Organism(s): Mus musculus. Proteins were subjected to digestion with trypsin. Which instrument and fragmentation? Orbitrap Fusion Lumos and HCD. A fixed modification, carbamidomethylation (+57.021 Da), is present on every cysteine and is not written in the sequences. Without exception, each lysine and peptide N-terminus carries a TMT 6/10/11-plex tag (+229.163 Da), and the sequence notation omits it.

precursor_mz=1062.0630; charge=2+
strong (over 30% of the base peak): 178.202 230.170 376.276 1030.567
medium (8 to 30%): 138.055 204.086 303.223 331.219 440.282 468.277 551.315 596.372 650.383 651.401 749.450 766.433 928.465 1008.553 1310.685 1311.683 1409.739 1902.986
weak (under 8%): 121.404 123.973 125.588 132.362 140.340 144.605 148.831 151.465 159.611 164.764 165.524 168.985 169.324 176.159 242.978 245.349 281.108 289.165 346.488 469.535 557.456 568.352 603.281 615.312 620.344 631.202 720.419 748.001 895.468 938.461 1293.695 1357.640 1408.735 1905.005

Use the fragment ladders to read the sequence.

Precursor at m/z 1062.0630 and 2+, hence neutral mass 2122.111 Da.

y series from the C-terminal end, starting value H2O + H+ (19.018):
y1 376.276: +357.258 = K(+229.16)
y3 651.401: +275.125 = a gap, perhaps F + Q
y4 766.433: +115.032 = D
y5 895.468: +129.035 = E
y6 1008.553: +113.085 = L/I
y ion 1310.685: +302.132 = residues left unassigned
y ion 1409.739: +99.054 = V
Remaining mass between the last y ion and MH+: 713.38 = residues left unassigned

b-ion series, N-terminus onward, starting at 1.007 (a proton):
b1 331.219: +330.212 = T with the terminal +229.16
b2 468.277: +137.058 = H
b3 615.312: +147.035 = M(+15.99)

Joining the ladders at b 615.312 and y 1409.739: 99.08 = V

Together the steps give THM(+15.99)VV(302.132 Da)LED(275.125 Da)K, with each open stretch written as its mass. L = Leu or Ile.

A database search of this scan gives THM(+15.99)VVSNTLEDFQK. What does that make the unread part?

SNT weighs 302.123, for the gap of 302.132.
FQ weighs 275.127, for the gap of 275.125.
Calculated mass 2122.113 Da; observed 2122.111 Da.

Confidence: confident, 99%
What each peak is: cleaved tag = 230.170, a1 = 303.223, b1 = 331.219, y1 = 376.276, a2 = 440.282, b2 = 468.277, b3-CH4SO = 551.315, b3 = 615.312, b4-CH4SO = 650.383, y3 = 651.401, b5-CH4SO = 749.450, y4 = 766.433, y5 = 895.468, y6 = 1008.553, b10-CH4SO = 1293.695, y9 = 1310.685, b11-CH4SO = 1408.735, y10 = 1409.739